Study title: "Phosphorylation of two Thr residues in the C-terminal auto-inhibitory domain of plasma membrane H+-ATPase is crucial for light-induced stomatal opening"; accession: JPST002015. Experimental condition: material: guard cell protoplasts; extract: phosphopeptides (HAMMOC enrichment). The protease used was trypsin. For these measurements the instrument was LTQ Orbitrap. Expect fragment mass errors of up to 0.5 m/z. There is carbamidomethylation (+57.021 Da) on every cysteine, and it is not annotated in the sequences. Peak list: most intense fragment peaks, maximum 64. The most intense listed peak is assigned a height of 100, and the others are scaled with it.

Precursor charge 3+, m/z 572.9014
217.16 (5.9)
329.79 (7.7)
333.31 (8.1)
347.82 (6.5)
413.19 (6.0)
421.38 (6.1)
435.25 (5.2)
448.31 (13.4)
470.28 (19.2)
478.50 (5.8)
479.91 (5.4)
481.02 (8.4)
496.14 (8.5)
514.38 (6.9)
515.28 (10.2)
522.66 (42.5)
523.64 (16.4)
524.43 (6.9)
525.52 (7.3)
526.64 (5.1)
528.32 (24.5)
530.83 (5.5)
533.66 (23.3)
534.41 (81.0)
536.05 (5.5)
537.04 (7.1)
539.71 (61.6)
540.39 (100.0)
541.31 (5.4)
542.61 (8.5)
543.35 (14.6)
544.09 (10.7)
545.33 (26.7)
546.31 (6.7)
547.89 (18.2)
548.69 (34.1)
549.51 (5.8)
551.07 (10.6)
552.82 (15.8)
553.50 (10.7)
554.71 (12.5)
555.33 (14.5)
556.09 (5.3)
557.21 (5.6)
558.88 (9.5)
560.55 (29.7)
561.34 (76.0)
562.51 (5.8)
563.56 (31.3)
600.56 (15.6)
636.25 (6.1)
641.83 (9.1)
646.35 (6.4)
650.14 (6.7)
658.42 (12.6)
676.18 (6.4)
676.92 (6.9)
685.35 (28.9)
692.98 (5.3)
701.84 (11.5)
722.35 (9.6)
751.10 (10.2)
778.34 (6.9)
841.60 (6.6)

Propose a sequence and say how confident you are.
SEMSQSQNS(ph)PIDTGR - 0.99

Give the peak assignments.
217.16,b2
333.31,y3
413.19,y7 2+
421.38,y8-H3PO4 2+
435.25,b4
448.31,y4
470.28,y8 2+
534.41,y9 2+
540.39,parent-H3PO4 3+
543.35,y5-H2O
545.33,b5-H2O
561.34,y5
562.51,y5 13C
641.83,y11 2+
658.42,y6
685.35,y12 2+
692.98,b12 2+
701.84,y13-H3PO4 2+
751.10,y13 2+
778.34,b7
841.60,y8-H3PO4

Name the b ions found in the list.
b2, b4, b7 and b12.